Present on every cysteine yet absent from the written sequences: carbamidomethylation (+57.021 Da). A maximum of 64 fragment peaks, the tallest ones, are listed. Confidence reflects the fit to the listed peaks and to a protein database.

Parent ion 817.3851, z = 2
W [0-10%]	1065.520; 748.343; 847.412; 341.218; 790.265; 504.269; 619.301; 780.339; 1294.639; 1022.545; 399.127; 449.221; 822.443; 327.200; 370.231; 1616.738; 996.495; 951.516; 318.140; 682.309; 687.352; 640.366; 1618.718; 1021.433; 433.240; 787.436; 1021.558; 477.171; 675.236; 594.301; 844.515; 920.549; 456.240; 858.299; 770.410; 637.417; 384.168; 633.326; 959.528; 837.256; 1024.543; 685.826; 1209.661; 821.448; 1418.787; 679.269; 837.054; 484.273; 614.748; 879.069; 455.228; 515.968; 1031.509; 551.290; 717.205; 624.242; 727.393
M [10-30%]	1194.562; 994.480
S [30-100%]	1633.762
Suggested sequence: NFDFEDVFVNIPR with a sodium ion in place of a proton (+21.982 Da) (unlocalised)
Confidence: 0.30
Neutral mass: 1632.756 Da
Interpreted peaks:
precursor 1633.762
b6 790.265
b3 399.127
b5 675.236
y8 959.528

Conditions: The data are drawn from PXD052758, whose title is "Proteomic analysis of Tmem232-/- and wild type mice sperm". The specimen is from Mus musculus. Recorded for this sample: material: sperm from caudal epididymis; time: 8 weeks old; multiplexed genotypes: Tmem232 knockout and wild type. The peptides result from digestion with trypsin. Instrument | timsTOF Pro. Note that fragments of known charge are reported as if singly charged.